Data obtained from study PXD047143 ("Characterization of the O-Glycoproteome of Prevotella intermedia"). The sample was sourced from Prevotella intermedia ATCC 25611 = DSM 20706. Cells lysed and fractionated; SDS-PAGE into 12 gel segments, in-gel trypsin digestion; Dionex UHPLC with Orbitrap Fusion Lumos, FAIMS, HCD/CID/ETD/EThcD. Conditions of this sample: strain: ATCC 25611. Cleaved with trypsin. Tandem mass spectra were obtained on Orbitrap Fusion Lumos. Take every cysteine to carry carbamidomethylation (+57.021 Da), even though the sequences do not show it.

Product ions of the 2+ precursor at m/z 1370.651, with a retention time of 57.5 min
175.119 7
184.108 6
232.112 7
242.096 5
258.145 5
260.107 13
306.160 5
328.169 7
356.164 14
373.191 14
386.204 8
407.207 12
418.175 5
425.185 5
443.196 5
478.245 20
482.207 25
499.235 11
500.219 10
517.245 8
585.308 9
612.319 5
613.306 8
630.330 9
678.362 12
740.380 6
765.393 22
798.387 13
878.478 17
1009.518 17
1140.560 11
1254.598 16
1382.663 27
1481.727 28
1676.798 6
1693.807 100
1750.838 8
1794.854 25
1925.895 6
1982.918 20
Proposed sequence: QMLSGIQGMTPDVQNMMLSSIATMR 0.50; else QMLSGIQGMTPDVQNMMLSSLATMR 0.50
I/L variants: identical fragment masses.
Precursor neutral mass: 2739.287 Da
Annotated peaks (best match): 175.119 (y1) | 232.112 (a2) | 242.096 (b2-H2O) | 258.145 (internal LSG) | 260.107 (b2) | 306.160 (y2) | 356.164 (b3-NH3) | 373.191 (b3) | 386.204 (internal SGIQ) | 407.207 (y3) | 418.175 (internal QGMT) | 443.196 (b4-NH3) | 478.245 (y4) | 499.235 (b5-H2O) | 500.219 (b5-NH3) | 517.245 (b5) | 612.319 (b6-H2O) | 613.306 (b6-NH3) | 630.330 (b6) | 678.362 (y6) | 740.380 (b7-H2O) | 765.393 (y7) | 798.387 (b8-NH3) | 878.478 (y8) | 1009.518 (y9) | 1140.560 (y10) | 1254.598 (y11) | 1382.663 (y12) | 1481.727 (y13) | 1693.807 (y15) | 1794.854 (y16) | 1925.895 (y17) | 1982.918 (y18)